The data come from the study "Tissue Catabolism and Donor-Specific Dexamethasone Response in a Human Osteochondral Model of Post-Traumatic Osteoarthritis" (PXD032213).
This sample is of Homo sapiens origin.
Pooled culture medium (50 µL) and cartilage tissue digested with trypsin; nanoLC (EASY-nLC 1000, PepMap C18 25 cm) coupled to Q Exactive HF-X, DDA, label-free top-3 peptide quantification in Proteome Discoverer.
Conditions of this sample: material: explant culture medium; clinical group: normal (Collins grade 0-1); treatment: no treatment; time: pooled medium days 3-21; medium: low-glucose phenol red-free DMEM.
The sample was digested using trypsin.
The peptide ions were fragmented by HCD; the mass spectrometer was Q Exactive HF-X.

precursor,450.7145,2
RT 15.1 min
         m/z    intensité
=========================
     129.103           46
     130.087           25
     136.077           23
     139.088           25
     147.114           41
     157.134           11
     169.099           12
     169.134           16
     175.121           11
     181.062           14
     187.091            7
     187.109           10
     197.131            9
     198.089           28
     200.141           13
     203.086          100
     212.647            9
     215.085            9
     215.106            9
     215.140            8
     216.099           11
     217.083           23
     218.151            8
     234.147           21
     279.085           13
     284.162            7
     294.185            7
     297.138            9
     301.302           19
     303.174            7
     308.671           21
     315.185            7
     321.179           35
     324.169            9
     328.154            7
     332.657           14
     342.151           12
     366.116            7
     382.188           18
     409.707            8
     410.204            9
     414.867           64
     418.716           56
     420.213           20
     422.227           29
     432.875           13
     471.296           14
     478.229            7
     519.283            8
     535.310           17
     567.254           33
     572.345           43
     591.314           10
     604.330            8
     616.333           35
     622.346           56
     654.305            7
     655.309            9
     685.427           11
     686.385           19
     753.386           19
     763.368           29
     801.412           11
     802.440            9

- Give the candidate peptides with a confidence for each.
  #1 M(ox)MSLTSSK 95%

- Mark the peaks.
  y1 = 147.11, y2 = 234.15, y3 = 321.18, y4 = 422.23, y5 = 535.31, y6 = 622.35, y7 = 753.39, b2 = 279.09, b3 = 366.12, y1-H2O = 129.10, y1-NH3 = 130.09, y3-H2O = 303.17, y6-H2O = 604.33, b2-CH4SO = 215.09, precursor-CH4SO^2 = 418.72

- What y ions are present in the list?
  y1, y2, y3, y4, y5, y6 and y7.